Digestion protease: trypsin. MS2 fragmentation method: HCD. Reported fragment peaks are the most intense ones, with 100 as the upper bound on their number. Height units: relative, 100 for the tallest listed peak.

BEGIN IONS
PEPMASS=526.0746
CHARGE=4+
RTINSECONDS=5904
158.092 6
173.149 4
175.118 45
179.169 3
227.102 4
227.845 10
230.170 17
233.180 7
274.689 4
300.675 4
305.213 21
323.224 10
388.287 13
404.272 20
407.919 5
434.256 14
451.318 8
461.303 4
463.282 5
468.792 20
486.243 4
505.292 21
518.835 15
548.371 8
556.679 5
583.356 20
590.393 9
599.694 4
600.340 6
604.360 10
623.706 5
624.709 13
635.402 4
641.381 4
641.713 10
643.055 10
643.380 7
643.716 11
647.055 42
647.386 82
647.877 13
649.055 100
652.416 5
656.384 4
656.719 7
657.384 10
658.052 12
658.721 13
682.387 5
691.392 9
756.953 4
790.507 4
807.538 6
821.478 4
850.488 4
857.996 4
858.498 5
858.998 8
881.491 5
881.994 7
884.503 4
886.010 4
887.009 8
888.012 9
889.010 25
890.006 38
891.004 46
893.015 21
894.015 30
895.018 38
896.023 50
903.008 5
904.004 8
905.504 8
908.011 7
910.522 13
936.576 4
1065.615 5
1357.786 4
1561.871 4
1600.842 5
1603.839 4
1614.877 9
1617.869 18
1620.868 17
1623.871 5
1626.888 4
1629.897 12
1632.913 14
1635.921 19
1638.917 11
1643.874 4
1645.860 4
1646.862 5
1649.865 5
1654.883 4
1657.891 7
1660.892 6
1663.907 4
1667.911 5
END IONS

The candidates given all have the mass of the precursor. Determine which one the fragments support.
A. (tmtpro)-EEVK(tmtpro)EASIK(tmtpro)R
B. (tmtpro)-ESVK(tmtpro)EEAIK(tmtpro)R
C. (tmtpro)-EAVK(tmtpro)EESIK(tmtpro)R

It is C, (tmtpro)-EAVK(tmtpro)EESIK(tmtpro)R.

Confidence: near certain
Ion assignments:
158.092: y1-NH3
175.118: y1
305.213: intact tag
404.272: y4^2
434.256: b1
468.792: y5^2
505.292: b2
518.835: b4^2
556.679: y9^3
583.356: b5^2
590.393: y2-NH3
604.360: b3
643.055: b9^3
647.877: b6^2
682.387: b7-H2O^2
691.392: b7^2
790.507: y4-NH3
807.538: y4
936.576: y5
1065.615: y6